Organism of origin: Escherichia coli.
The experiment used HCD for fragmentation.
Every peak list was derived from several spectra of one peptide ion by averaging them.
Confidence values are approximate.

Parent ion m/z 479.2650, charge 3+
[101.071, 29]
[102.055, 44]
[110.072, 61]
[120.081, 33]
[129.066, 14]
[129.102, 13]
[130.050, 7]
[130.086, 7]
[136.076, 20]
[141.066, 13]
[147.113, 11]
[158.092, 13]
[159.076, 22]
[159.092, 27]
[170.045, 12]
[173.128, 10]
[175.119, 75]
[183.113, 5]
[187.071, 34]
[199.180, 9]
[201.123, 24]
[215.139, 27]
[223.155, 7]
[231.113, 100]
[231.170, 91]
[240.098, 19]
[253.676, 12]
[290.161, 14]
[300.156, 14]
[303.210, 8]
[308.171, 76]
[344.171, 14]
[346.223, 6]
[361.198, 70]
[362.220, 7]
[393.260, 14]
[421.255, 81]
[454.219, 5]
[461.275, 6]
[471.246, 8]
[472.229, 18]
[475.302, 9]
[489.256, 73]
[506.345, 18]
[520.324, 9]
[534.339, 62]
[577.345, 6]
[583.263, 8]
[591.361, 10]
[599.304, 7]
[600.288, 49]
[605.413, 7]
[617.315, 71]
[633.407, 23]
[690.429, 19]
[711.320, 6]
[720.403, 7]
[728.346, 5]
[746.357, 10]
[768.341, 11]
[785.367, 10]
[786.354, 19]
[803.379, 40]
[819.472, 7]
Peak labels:
y1 +R	175.119
y2 +W	361.198
y3 +Q	489.256
y4 +Q	617.315
y5 +E	746.357
y6 +G	803.379
b3 +GLH	308.171
b4 +L	421.255
b5 +L	534.339
b6 +V	633.407
b7 +G	690.429
b8 +E	819.472
y1-NH3	158.092
y2-NH3	344.171
y3-H2O	471.246
y3-NH3	472.229
y4-H2O	599.304
y4-NH3	600.288
y5-H2O	728.346
y6-H2O	785.367
y6-NH3	786.354
b3-H2O	290.161
a4	393.260
a5	506.345
a6	605.413
int. GE-CO	159.076
int. GE	187.071
imm(Q)	101.071
imm(E)	102.055
imm(H)	110.072
imm(W)	159.092
Candidates:
* GLHLLVGEQQWR - 0.99
Theoretical neutral mass: 1434.7732 Da
Explained intensity: 65%
Order not shown by the fragments: G1-H3